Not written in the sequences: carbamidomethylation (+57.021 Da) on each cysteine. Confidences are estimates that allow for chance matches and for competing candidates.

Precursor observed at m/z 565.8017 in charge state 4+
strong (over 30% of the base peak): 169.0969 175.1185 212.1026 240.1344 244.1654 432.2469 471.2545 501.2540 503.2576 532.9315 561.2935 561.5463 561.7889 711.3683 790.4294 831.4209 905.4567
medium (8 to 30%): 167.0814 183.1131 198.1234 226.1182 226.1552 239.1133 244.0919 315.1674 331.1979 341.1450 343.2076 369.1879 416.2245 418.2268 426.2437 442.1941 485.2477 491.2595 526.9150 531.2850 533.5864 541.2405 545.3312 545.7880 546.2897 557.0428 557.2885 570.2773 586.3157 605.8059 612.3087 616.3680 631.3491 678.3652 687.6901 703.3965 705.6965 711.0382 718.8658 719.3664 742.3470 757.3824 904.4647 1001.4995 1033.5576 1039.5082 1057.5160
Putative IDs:
* KADGVKPQTNSTKN[+0.9840]SSAITSPK (98%)
Mods: deamidation on N14
Matched intensity: 47%
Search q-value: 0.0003
Protein: Calcium/calmodulin-dependent protein kinase type II subunit beta (Camk2b, P28652)
Protein positions: 348-369
Taxon: Mus musculus
Measured neutral mass: 2259.178 Da
Fragment matches: 561.5463 = prec-NH3++++ | 711.3683 = y21+++ | 790.4294 = y8 | 905.4567 = y9 | 244.1654 = y2 | 831.4209 = y16++ | 561.2935 = prec-H2O++++ | 432.2469 = y4 | 471.2545 = b5 | 331.1979 = y3 | 703.3965 = y7 | 226.1182 = internal PQ | 687.6901 = y20+++ | 616.3680 = y6 | 315.1674 = b3 | 226.1552 = y2-H2O | 545.3312 = y5 | 719.3664 = y14++ isotope | 198.1234 = internal PQ-CO | 183.1131 = b2-NH3 | 1033.5576 = y10 | 718.8658 = y14++ | 244.0919 = internal ADG | 678.3652 = b13++ | 605.8059 = b12-NH3++

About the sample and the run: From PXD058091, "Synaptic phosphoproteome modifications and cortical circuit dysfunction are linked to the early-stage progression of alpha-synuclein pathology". This one is from Mus musculus. Sample conditions: strain: C57; material: sensorimotor cortex homogenate; treatment: alpha-synuclein preformed fibrils; time: 3 months post-injection; extract: phosphopeptide enrichment (PolyMAC). Enzyme: trypsin. The spectra come from Orbitrap Fusion Lumos, and fragmentation was by HCD.